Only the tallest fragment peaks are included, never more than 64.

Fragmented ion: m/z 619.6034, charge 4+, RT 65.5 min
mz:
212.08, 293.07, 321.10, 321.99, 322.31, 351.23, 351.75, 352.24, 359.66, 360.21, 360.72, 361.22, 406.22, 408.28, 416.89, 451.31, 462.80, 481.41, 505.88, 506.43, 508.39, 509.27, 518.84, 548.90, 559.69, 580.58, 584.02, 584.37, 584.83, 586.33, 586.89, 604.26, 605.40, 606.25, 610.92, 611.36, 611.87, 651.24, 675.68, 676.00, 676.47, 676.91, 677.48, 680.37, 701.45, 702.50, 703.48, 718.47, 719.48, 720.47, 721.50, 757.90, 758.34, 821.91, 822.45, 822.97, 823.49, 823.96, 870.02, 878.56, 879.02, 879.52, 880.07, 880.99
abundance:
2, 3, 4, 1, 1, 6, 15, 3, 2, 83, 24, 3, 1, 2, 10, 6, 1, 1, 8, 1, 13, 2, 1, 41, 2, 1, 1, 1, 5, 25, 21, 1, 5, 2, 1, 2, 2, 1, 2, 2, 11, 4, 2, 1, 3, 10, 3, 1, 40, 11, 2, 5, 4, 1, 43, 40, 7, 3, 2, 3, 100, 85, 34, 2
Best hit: (tmtpro)-K(tmtpro)IGEDAEYELPNGK(tmtpro)
ID confidence: almost certain, 99%
Chemical formula: C92[13C]21H182N20[15N]6O34; Monoisotopic mass: 2474.3838 Da; Mass error: +0.3 ppm; Intensity explained: 46%; Cleavages seen: 6 of 13; Source protein: Transcription elongation factor GreA (greA, A0A291QE87); Position in protein: 138-151; Precursor neutral mass: 2474.384 Da
Interpreted peaks:
879.02  b10(2+)
360.21  y4(2+)
822.45  b9(2+)
719.48  y4
508.39  y2
676.47  b7(2+)
702.50  y4-17
416.89  y5(2+) or b2-18(2+)
451.31  y1
605.40  y3-17
757.90  b8(2+)
701.45  y4-18
703.48  y4-17 13C
606.25  y3-17 13C
509.27  y2 13C

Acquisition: The sample derives from Streptomyces formicae. Sample conditions: material: whole-cell biomass; medium: SFM agar; time: 5 days growth. Digestion was done with trypsin. MS/MS on Orbitrap Eclipse, fragmentation by CID. MS2 resolution: low (0.5 m/z tolerance).